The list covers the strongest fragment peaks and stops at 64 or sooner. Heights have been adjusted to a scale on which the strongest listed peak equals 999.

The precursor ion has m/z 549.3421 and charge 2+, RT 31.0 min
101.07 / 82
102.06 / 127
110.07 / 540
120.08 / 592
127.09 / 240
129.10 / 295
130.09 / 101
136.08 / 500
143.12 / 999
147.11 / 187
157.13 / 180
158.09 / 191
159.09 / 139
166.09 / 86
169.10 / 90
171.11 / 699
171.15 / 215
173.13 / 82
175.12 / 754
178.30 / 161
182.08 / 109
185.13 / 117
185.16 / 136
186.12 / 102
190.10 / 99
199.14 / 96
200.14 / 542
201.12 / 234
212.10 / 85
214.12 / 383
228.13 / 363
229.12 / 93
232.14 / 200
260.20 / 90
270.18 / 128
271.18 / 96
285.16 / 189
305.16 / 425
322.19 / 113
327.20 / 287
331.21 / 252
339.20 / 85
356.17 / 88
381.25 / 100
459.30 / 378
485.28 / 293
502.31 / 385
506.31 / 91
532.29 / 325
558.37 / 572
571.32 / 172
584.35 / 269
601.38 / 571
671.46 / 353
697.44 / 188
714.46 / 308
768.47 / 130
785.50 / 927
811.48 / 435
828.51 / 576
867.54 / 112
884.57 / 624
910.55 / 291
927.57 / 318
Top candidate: AVVNLVK[Carbamyl]VGR (prob. 0.90)
Modified residues: carbamylation on K7 | Molecular formula: C48H88N16O13 | Error: -1.8 ppm | Cleavages seen: 8 of 9 | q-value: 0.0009 | Organism: Scylla paramamosain
Fragment matches: 143.12 is a2; 158.09 is y1-NH3; 171.11 is b2; 175.12 is y1; 232.14 is y2; 270.18 is b3; 327.20 is internal VNL; 331.21 is y3; 485.28 is y4-NH3; 502.31 is y4; 584.35 is y5-NH3; 601.38 is y5; 697.44 is y6-NH3; 714.46 is y6; 811.48 is y7-NH3; 828.51 is y7; 910.55 is y8-NH3; 927.57 is y8

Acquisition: Origin (species): Scylla paramamosain. The proteins were cleaved with trypsin. Fragmentation was carried out by HCD, with Orbitrap Fusion Lumos as the instrument.